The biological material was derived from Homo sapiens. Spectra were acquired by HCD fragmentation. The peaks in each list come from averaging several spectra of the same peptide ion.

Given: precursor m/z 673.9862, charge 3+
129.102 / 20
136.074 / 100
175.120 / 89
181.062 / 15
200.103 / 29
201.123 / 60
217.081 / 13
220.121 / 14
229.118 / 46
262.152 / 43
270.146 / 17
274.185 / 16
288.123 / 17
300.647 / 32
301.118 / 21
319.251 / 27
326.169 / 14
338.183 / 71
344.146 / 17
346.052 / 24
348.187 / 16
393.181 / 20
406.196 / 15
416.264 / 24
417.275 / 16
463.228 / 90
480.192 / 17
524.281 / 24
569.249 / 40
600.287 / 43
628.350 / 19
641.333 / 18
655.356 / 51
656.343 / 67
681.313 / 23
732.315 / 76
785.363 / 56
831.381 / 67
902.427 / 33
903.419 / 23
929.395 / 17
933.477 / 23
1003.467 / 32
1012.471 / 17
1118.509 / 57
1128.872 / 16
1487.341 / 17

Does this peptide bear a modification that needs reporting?
Yes, it is modified: carbamidomethylation on C15.

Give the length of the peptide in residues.
17 residues in total.

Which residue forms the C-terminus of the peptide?
Arginine (R)

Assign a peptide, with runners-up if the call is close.
ELSSLRSEDTAVYYC[Carbamidomethyl]AR, 99%

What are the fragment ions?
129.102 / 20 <?>
136.074 / 100 <imm. Y>
175.120 / 89 <y1>
181.062 / 15 <?>
200.103 / 29 <?>
201.123 / 60 <?>
217.081 / 13 <?>
220.121 / 14 <?>
229.118 / 46 <?>
262.152 / 43 <?>
270.146 / 17 <?>
274.185 / 16 <?>
288.123 / 17 <DTA internal>
300.647 / 32 <?>
301.118 / 21 <?>
319.251 / 27 <?>
326.169 / 14 <?>
338.183 / 71 <?>
344.146 / 17 <?>
346.052 / 24 <?>
348.187 / 16 <?>
393.181 / 20 <?>
406.196 / 15 <y3>
416.264 / 24 <?>
417.275 / 16 <?>
463.228 / 90 <?>
480.192 / 17 <?>
524.281 / 24 <?>
569.249 / 40 <y4>
600.287 / 43 <?>
628.350 / 19 <?>
641.333 / 18 <?>
655.356 / 51 <?>
656.343 / 67 <?>
681.313 / 23 <?>
732.315 / 76 <y5>
785.363 / 56 <?>
831.381 / 67 <y6>
902.427 / 33 <?>
903.419 / 23 <?>
929.395 / 17 <?>
933.477 / 23 <?>
1003.467 / 32 <y8>
1012.471 / 17 <?>
1118.509 / 57 <b10>
1128.872 / 16 <?>
1487.341 / 17 <?>